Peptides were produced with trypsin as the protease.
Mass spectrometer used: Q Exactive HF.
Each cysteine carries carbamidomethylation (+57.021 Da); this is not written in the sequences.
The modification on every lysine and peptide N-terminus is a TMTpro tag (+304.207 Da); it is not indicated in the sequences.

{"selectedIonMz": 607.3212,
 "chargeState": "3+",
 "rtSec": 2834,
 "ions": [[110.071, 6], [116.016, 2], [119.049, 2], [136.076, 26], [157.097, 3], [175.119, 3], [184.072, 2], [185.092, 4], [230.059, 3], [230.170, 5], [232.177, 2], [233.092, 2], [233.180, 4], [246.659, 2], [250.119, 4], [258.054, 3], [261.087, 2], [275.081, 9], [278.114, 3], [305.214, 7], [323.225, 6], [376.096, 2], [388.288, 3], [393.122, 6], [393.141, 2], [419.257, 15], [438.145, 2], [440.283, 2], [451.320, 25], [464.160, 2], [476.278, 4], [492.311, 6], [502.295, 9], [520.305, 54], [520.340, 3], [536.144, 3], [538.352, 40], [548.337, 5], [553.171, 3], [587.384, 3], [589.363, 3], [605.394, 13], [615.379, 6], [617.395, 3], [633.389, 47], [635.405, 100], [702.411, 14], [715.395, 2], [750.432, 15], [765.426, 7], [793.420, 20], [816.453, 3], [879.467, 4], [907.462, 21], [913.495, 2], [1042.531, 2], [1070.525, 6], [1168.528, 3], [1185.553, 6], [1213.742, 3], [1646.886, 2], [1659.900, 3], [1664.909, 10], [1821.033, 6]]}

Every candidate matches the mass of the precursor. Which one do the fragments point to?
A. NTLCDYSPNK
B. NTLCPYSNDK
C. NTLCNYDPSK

Answer: C, NTLCNYDPSK.

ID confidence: 99%
Peak assignments: immonium Y 136.076, int PS-CO 157.097, int PS 185.092, int NY-CO 250.119, int CN 275.081, int NY 278.114, whole tag 305.214, int NYD 393.141, b(1) 419.257, int CNY 438.145, y(1) 451.320, a(2) 492.311, b(2)-H2O 502.295, b(2) 520.305, y(2)-H2O 520.340, y(2) 538.352, int CNYD 553.171, a(3) 605.394, b(3)-H2O 615.379, y(3)-H2O 617.395, b(3) 633.389, y(3) 635.405, y(4) 750.432, a(4) 765.426, b(4) 793.420, a(5) 879.467, b(5) 907.462, y(5) 913.495, a(6) 1042.531, b(6) 1070.525, b(7)-NH3 1168.528, b(7) 1185.553